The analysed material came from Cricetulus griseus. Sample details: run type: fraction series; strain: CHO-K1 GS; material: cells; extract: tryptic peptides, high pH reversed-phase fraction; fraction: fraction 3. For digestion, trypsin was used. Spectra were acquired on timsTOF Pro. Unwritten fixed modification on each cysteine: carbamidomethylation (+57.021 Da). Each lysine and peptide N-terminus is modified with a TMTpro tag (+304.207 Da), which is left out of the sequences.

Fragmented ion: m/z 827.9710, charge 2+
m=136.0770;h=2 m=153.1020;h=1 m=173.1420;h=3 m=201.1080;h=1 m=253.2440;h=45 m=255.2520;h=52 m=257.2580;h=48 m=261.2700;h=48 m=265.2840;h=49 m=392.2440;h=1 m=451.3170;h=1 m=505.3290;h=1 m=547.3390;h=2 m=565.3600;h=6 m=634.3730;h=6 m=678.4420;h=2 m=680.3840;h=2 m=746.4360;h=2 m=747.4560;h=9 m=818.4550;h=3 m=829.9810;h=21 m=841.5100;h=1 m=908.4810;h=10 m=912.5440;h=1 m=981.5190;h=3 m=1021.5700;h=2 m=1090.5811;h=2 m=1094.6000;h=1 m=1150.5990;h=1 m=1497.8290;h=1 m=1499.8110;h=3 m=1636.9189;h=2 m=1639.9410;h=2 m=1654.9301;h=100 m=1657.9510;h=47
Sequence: SIELPMDNK (prob. 90%)
Chemical formula: C60[13C]14H125N13[15N]4O22S
Precursor error: +1.1 ppm
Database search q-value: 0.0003
Measured neutral mass: 1653.927 Da
Termini: one end was not made by the enzyme
Labelled peaks:
m=136.0770;h=2 [none] m=153.1020;h=1 [none] m=173.1420;h=3 [none] m=201.1080;h=1 [none] m=253.2440;h=45 [none] m=255.2520;h=52 [none] m=257.2580;h=48 [none] m=261.2700;h=48 [none] m=265.2840;h=49 [none] m=392.2440;h=1 [b1] m=451.3170;h=1 [y1] m=505.3290;h=1 [b2] m=547.3390;h=2 [none] m=565.3600;h=6 [y2] m=634.3730;h=6 [b3] m=678.4420;h=2 [none] m=680.3840;h=2 [y3] m=746.4360;h=2 [none] m=747.4560;h=9 [b4] m=818.4550;h=3 [none] m=829.9810;h=21 [none] m=841.5100;h=1 [none] m=908.4810;h=10 [y5] m=912.5440;h=1 [none] m=981.5190;h=3 [none] m=1021.5700;h=2 [y6] m=1090.5811;h=2 [b7] m=1094.6000;h=1 [none] m=1150.5990;h=1 [y7] m=1497.8290;h=1 [none] m=1499.8110;h=3 [none] m=1636.9189;h=2 [none] m=1639.9410;h=2 [none] m=1654.9301;h=100 [prec] m=1657.9510;h=47 [none]